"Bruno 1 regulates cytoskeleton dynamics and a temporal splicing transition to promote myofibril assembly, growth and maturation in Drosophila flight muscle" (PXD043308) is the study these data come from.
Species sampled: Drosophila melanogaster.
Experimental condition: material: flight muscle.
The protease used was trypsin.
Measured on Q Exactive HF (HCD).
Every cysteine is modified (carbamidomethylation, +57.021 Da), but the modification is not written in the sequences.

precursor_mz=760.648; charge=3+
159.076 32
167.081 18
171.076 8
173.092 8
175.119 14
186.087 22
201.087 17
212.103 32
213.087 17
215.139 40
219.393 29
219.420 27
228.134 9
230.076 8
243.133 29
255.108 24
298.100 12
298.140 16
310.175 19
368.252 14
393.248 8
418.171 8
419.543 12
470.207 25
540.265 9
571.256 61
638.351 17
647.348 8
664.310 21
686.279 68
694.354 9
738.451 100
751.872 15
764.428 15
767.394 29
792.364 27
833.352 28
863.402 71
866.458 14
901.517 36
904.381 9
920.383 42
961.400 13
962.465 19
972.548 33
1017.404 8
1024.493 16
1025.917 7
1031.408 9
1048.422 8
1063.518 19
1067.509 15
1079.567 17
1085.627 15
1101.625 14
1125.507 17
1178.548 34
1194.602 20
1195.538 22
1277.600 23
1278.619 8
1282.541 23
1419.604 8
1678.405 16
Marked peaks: y5 = 686.279; y4 = 571.256; y7 = 920.383; b3-H2O = 212.103; b2 = 159.076; y6 = 833.352; y3 = 470.207; y10 = 1282.541; y2 = 310.175; y15^2+ = 961.400; y8-NH3 = 1031.408; y11 = 1419.604; y16-NH3^2+ = 1017.404; y16^2+ = 1025.917
Peptide call: ASAEDNLCHSFQSFN[+0.9840]TCYK (prob. 99%)
Monoisotopic mass: 2278.9259 Da
Intensity explained: 27%
Protein match: Mitochondrial-processing peptidase subunit beta (UQCR-C1, Q9VFF0)
Residues whose order the peaks leave open: A1-S2, D5-C8, S10-Q12, Y18-K19